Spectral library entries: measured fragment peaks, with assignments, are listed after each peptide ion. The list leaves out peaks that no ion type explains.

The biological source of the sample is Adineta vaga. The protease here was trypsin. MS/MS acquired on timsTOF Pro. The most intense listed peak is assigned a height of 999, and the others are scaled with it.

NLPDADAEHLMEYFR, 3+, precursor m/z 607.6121
  399.149   46 [internal PDAD]
  598.286   23 [y9^2+]
  614.294   115 [y4]
  682.310   40 [y11-H2O^2+]
  740.312   18 [y12-NH3^2+]
  745.335   130 [y5]
  858.419   121 [y6]
  995.482   109 [y7]
  1124.512   58 [y8]
  1195.558   18 [y9]
  1381.623   152 [y11]
  1496.651   92 [y12]
  1575.682   86 [y13-H2O]
  1593.707   999 [y13]
Match confidence: firm, 99%

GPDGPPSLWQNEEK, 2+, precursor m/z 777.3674
  327.129   47 [b4]
  424.183   20 [b5]
  519.240   22 [y4]
  608.264   36 [b7]
  647.301   49 [y5]
  703.338   28 [b8-H2O]
  721.351   41 [b8]
  833.379   81 [y6]
  907.432   18 [b9]
  1033.499   13 [y8]
  1035.490   24 [b10]
  1130.551   79 [y9]
  1227.604   195 [y10]
  1284.621   71 [y11]
  1496.705   36 [y13]
  1553.724   999 [precursor]
Match confidence: firm, 99%

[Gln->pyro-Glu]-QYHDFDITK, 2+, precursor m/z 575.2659
  248.161   79 [y2]
  361.247   45 [y3]
  384.167   120 [a3]
  412.163   234 [b3]
  438.220   163 [y7^2+]
  511.228   100 [y8-NH3^2+]
  515.192   124 [internal HDFD]
  527.191   503 [b4]
  566.759   94 [precursor-NH3^2+]
  623.338   103 [y5]
  646.266   102 [a5]
  674.260   233 [b5]
  738.369   233 [y6]
  789.284   999 [b6]
  874.373   83 [a7]
  875.432   165 [y7]
  902.374   251 [b7]
  985.408   47 [b8-H2O]
  1149.526   979 [precursor]
Match confidence: firm, 99%